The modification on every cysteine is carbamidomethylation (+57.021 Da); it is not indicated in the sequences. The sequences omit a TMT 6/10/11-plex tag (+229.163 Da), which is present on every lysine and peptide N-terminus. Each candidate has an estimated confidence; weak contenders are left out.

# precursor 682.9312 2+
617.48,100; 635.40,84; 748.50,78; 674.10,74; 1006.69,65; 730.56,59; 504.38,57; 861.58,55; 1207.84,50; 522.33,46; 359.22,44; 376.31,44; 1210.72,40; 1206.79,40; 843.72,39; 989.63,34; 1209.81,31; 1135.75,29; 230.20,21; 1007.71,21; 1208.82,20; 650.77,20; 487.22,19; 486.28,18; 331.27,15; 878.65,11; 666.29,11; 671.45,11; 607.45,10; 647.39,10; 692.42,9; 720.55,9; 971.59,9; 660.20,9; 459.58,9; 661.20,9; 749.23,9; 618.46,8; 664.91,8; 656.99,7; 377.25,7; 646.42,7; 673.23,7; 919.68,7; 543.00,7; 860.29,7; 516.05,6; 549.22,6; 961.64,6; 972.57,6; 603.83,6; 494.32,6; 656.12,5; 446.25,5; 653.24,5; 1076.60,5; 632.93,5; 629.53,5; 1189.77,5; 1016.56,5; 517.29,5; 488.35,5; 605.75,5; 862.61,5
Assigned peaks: {"331.27": "a1", "359.22": "b1", "376.31": "y1", "377.25": "y1 M+1", "486.28": "y2-H2O", "494.32": "a2", "504.38": "y2", "522.33": "b2", "607.45": "a3", "617.48": "y3", "618.46": "y3 M+1", "635.40": "b3", "674.10": "parent-H2O 2+", "730.56": "y4", "748.50": "b4", "843.72": "y5", "861.58": "b5", "862.61": "b5 M+1", "961.64": "a6", "971.59": "b6-H2O", "989.63": "b6", "1006.69": "y6", "1007.71": "y6 M+1"}
Sequence: EYLILQK
Certainty: 99%
PTMs: only the fixed ones
Chemical formula: C59[13C]8H111N11[15N]2O16
Monoisotopic mass: 1363.8481 Da
Source protein: RWD domain-containing protein 3 (RWDD3, Q9Y3V2)
Protein positions: 192-198
Protein's organism: Homo sapiens
Order not fixed by the main ion series: none

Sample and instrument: The biological source of the sample is Homo sapiens. Conditions of this sample: run type: fraction series; strain: Jurkat; material: cells; health: T-cell acute lymphoblastic leukemia cell line; time: 4 hours; tmt channels: vehicle (DMSO) x3, ALV1 1 µM, ALV2 1 µM; fraction: 16. Enzymatic digestion was performed using trypsin. Instrument: Orbitrap Fusion Lumos (fragmentation by CID). Fragment masses are of low resolution, good to about 0.5 m/z.